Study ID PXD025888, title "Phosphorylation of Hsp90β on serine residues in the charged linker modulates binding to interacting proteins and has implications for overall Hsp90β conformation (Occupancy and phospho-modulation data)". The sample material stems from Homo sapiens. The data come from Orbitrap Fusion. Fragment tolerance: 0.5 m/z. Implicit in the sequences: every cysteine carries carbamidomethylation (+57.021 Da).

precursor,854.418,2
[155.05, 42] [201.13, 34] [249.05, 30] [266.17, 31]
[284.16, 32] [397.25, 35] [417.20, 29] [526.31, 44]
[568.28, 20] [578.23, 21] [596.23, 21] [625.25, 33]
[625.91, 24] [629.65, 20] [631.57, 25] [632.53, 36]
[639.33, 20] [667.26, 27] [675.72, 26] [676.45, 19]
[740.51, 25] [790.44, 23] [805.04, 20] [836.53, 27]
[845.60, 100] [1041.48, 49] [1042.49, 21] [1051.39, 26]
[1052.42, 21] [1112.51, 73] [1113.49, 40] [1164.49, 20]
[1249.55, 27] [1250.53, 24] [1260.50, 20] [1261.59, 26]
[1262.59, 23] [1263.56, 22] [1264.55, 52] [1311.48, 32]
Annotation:
155.05  y1
284.16  y2
397.25  y3
526.31  y4
639.33  y5
1041.48  y9
1112.51  y10
1249.55  y11
625.25  y11++
675.72  y12++
740.51  y13++
596.23  b5
667.26  b6
1311.48  b12
578.23  b5-H2O
1051.39  b10-H2O
1164.49  b11-H2O
201.13  a2
568.28  a5
845.60  prec-H2O++
1042.49  y9 iso1
1113.49  y10 iso1
1250.53  y11 iso1
Candidate peptides:
  EVETHANNSSIELEK[Label:13C(6)15N(2)] 0.99
Formula: C64[13C]6H114N18[15N]2O29
Cleavages seen: 10 of 14
Source protein: Serine/threonine-protein kinase TAO3 (TAOK3, Q9H2K8)
Residues: 496-510
Neutral mass: 1706.821 Da